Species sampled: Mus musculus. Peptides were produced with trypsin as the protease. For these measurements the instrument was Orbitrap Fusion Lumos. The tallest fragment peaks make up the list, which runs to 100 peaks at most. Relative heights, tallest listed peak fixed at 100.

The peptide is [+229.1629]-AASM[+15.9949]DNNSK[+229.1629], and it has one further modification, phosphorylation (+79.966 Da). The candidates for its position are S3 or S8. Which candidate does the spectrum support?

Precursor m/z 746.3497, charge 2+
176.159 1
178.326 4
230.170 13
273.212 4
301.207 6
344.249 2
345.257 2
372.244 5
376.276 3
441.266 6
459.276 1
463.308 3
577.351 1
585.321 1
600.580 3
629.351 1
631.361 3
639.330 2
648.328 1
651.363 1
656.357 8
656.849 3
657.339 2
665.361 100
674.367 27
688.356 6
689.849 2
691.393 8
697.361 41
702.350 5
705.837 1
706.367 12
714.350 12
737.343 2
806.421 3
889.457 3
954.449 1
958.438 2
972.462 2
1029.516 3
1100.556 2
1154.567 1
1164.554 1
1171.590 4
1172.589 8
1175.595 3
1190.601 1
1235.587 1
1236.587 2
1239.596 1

[+229.1629]-AAS[+79.9663]M[+15.9949]DNNSK[+229.1629], modified at S3. Placement on S3 fits y2 at 463.308, y4 at 691.393 and y5 at 806.421; placement on S8 does not.

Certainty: high, 99%
Marked peaks: 230.170: cleaved tag, 273.212: a1, 301.207: b1, 344.249: a2, 372.244: b2, 376.276: y1, 441.266: b3-H3PO4, 463.308: y2, 577.351: y3, 674.367: y4-NH3, 691.393: y4, 697.361: precursor-H3PO4^2, 714.350: precursor-CH4SO^2, 737.343: precursor-H2O^2, 806.421: y5, 889.457: y6-CH4SO